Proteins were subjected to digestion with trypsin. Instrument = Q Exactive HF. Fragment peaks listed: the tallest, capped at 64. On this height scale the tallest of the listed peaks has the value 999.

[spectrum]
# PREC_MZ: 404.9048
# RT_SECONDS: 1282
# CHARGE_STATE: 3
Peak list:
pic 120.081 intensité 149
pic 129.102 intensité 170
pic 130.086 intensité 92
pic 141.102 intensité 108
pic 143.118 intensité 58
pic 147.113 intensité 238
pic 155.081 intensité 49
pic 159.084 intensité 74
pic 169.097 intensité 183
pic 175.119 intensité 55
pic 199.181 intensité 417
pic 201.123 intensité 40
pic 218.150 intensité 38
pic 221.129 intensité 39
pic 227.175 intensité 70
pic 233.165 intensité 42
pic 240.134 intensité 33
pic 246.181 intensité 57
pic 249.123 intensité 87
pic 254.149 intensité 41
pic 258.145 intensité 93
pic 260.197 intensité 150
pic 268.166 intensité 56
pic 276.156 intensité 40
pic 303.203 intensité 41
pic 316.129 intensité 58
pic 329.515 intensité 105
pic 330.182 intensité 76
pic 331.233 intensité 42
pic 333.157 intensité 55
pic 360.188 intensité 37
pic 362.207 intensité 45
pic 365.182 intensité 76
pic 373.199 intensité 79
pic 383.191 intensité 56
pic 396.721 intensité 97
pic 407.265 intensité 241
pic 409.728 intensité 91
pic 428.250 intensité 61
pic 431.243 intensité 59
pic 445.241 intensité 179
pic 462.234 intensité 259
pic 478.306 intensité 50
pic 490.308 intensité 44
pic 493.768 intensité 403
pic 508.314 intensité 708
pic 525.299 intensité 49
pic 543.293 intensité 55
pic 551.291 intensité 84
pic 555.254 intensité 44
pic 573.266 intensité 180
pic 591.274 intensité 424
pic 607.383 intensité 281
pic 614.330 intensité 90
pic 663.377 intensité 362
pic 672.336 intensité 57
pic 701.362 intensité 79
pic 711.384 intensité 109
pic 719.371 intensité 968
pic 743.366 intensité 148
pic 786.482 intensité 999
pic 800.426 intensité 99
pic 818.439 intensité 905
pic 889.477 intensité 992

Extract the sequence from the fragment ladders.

Charge 3+ and m/z 404.9048 put the neutral mass of the precursor at 1211.693 Da.

The y series goes from the C-terminus, and its starting value is water plus a proton (19.018):
y1 147.113: +128.095 = K
y2 276.156: +129.043 = E
y3 462.234: +186.078 = W
y4 591.274: +129.040 = E
y5 719.371: +128.097 = K
y6 818.439: +99.068 = V
y7 889.477: +71.038 = A
Delta mass, final y ion to intact peptide (MH+): 323.22 = residues left unassigned

That gives [gap 323.22]AVKEWEK; these steps do not settle the rest.

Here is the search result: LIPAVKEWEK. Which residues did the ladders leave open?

LIP weighs 323.221, for the gap of 323.22.
Calculated mass 1211.691 Da; observed 1211.693 Da.

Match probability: 0.99
Peak assignments: 889.477 is y7 | 719.371 is y5 | 818.439 is y6 | 591.274 is y4 | 199.181 is a2 | 493.768 is y8^2 | 462.234 is y3 | 147.113 is y1 | 169.097 is internal PA | 573.266 is y4-H2O | 445.241 is y7^2 | 129.102 is y1-H2O | 711.384 is internal PAVKEW | 141.102 is internal PA-CO | 329.515 is y8^3 | 800.426 is y6-H2O | 258.145 is y2-H2O | 130.086 is y1-NH3 | 409.728 is y6^2 | 701.362 is y5-H2O | 227.175 is b2 | 428.250 is internal AVKE | 316.129 is internal EW | 268.166 is internal PAV | 543.293 is internal VKEW | 525.299 is internal PAVKE | 303.203 is b6-NH3^2 | 276.156 is y2 | 360.188 is y5^2